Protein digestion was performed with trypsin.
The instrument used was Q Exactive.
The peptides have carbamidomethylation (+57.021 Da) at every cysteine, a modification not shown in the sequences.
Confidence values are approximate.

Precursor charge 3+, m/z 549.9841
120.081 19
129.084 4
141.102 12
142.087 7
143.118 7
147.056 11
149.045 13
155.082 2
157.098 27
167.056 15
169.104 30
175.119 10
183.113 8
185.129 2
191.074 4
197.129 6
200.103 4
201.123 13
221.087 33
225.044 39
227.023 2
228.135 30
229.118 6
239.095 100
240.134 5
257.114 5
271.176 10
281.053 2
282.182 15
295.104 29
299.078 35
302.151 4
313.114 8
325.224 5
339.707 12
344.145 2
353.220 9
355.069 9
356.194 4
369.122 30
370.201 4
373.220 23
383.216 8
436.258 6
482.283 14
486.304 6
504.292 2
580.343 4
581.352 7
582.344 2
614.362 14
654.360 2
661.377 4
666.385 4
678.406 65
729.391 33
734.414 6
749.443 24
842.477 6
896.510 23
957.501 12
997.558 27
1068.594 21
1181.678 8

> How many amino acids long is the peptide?
17 amino acid residues.

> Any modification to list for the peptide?
None.

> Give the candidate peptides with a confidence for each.
VGAAPALATFAPVVHAR [firm]

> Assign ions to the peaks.
ion	m/z
y6	678.406
b3	228.135
b2	157.098
y9	997.558
y7	749.443
y8	896.510
y10	1068.594
imm. F	120.081
internal-PAL	282.182
y4	482.283
y6++	339.707
y1	175.119
internal-APAL	353.220
y11	1181.678
y3	383.216
y5	581.352
b9-H2O	734.414
internal-AAP	240.134
y6-NH3	661.377
internal-GAA	200.103
b7	580.343
y13-H2O++	666.385
internal-PVVHA	504.292
y11-H2O++	582.344

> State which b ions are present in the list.
b2, b3 and b7.